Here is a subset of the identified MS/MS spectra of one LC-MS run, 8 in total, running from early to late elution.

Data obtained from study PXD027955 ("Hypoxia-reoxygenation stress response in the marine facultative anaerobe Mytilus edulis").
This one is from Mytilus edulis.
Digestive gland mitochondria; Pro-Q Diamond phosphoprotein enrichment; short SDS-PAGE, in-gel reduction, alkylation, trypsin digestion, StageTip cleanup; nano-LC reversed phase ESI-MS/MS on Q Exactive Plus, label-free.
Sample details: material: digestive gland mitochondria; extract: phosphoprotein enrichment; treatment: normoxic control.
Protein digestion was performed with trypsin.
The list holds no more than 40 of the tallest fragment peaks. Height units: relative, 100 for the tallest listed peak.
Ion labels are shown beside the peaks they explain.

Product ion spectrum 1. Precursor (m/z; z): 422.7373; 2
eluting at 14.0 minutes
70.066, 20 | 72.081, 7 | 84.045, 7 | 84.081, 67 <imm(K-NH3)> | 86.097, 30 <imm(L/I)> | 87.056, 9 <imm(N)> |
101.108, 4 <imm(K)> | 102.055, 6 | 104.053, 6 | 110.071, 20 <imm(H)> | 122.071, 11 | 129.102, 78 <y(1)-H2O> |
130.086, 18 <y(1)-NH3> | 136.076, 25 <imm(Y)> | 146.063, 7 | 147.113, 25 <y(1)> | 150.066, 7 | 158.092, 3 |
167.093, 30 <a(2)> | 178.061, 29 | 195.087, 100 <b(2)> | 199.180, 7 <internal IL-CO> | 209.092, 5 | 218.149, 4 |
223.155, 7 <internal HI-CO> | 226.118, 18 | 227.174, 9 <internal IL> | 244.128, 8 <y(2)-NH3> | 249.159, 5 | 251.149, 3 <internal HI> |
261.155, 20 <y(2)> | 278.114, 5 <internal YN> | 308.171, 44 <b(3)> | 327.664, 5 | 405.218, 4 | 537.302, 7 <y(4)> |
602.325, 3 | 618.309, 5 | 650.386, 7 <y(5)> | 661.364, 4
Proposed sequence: GHILYNK, probability 0.95
Mass error: -0.3 ppm
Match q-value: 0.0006
Organism: Mytilus edulis
Residues the ladder does not order: G1-H2, L4-Y5

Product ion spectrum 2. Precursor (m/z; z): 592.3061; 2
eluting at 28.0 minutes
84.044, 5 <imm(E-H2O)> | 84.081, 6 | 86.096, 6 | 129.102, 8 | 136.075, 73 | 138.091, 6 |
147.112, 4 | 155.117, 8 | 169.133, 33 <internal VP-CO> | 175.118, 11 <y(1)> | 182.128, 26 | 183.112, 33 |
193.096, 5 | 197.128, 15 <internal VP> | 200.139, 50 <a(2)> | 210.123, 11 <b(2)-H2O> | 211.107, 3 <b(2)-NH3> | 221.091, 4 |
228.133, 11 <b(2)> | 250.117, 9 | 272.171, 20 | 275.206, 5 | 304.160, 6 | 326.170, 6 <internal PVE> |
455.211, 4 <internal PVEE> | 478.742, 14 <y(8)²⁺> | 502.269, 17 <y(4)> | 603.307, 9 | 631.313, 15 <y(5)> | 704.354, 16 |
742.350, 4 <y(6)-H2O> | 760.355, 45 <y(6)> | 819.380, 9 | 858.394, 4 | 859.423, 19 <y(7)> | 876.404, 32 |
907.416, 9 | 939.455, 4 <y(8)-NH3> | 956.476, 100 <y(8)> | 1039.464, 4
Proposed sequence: QVPVEEAQQR, probability 0.99
Mass error: -1.4 ppm
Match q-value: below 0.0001
Organism: Mytilus edulis
Residues the ladder does not order: Q1-V2, A7-Q9

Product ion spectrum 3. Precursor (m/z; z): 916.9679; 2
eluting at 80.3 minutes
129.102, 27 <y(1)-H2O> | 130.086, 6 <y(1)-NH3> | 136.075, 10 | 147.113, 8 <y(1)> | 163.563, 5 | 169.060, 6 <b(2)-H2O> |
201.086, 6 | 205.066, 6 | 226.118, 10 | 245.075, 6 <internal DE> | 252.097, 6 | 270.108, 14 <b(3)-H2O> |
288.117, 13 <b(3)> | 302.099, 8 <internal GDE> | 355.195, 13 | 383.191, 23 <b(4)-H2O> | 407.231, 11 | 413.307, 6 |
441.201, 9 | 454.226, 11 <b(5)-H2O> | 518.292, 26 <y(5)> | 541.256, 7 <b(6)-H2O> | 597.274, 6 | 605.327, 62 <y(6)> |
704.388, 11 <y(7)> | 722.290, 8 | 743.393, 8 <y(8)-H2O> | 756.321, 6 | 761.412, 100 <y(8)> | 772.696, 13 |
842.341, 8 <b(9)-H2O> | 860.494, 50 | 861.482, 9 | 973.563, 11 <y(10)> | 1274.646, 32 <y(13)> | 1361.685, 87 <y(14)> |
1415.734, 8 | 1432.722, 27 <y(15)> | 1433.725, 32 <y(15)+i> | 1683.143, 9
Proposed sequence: EGTLASGDELVGVSGQSVK, probability 0.99
Mass error: +2.7 ppm
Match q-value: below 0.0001
Organism: Mytilus edulis
Residues the ladder does not order: E1-T3, G7-E9, L10-V11, G15-V18

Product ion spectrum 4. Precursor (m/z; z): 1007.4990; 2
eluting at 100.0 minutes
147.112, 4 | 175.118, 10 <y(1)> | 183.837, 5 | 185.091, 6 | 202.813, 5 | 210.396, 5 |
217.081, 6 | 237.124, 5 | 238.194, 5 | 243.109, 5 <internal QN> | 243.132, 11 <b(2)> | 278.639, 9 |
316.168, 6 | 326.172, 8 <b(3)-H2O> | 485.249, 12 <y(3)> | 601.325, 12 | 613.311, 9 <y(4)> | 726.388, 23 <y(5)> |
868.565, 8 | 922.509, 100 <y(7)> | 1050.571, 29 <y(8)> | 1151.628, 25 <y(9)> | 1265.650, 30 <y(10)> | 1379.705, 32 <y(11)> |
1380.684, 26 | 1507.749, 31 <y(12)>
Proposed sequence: LETYQNNTQPVLQYFR, probability 0.99
Mass error: -6.0 ppm
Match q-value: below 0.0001
Organism: Mytilus edulis
Residues the ladder does not order: L1-E2, T3-Y4, P10-V11, Y14-F15

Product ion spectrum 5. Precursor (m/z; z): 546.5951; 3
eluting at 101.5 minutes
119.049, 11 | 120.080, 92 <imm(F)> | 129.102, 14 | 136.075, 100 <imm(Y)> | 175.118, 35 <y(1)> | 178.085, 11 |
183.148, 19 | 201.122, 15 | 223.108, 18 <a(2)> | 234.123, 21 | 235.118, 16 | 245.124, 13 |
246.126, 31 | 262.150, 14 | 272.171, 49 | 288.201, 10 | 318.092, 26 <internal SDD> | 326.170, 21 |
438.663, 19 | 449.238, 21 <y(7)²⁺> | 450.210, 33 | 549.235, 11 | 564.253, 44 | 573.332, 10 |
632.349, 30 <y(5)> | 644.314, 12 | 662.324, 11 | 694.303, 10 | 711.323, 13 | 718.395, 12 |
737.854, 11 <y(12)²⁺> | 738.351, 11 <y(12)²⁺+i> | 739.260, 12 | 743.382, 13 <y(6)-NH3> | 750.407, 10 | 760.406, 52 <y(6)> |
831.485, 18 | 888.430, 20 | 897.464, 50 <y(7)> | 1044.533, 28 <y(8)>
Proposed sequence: YSDDLFHQSWIAR, probability 0.98
Mass error: +0.0 ppm
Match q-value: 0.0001
Residues the ladder does not order: S2-L5, S9-A12

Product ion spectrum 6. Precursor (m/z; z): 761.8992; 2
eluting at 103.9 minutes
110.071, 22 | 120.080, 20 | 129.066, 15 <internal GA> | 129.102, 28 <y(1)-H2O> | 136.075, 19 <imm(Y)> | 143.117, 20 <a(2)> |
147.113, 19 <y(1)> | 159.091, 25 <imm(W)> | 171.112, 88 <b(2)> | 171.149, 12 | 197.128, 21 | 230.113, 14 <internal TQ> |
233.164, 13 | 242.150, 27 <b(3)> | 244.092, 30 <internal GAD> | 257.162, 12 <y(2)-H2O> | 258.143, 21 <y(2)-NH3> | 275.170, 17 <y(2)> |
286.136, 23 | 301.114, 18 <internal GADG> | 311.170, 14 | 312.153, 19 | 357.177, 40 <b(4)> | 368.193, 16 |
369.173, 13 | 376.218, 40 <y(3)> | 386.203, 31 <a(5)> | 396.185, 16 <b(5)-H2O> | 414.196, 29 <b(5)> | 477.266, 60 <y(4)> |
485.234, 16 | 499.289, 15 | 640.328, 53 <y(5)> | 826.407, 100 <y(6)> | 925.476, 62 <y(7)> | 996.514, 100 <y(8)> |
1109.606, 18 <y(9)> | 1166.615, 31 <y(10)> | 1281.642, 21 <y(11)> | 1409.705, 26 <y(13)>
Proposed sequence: IGADGLAVWYTTQK, probability 0.99
Mass error: +0.7 ppm
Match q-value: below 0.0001
Residues the ladder does not order: none

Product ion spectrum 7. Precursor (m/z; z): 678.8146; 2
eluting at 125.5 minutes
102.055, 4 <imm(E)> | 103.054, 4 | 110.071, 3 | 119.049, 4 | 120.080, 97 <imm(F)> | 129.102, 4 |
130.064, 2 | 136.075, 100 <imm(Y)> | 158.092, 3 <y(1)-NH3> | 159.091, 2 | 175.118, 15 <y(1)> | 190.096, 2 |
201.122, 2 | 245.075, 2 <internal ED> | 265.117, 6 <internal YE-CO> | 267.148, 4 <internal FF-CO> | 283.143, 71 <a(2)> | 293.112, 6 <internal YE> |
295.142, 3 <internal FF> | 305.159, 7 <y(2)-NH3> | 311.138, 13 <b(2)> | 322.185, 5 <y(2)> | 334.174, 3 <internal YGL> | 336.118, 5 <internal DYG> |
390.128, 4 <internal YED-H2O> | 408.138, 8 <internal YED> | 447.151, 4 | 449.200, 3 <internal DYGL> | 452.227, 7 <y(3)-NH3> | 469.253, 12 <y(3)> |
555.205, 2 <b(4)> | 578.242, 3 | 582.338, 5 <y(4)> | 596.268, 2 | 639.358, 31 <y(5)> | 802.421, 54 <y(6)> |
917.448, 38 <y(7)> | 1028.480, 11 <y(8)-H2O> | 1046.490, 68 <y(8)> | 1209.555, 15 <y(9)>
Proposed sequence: FYEDYGLFFR, probability 0.99
Mass error: -2.9 ppm
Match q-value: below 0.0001
Organism: Mytilus edulis
Residues the ladder does not order: none

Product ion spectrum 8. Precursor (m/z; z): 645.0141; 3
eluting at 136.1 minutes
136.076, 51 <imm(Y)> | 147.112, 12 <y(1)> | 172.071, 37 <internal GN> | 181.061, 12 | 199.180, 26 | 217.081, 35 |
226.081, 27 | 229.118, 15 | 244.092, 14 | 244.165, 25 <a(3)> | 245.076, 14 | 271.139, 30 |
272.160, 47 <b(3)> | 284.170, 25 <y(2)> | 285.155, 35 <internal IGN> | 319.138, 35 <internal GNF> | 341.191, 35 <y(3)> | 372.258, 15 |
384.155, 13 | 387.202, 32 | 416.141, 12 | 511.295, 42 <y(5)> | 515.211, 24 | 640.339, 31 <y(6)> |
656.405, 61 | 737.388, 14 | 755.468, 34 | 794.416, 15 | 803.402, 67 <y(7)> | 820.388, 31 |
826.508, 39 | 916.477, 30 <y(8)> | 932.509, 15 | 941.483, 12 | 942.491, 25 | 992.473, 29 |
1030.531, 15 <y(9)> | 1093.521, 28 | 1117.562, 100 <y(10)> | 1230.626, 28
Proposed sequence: SAIIGNFISNLYEAVGHK, probability 0.99
Mass error: +5.1 ppm
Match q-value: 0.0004
Residues the ladder does not order: S1-I3, I4-I8, A14-V15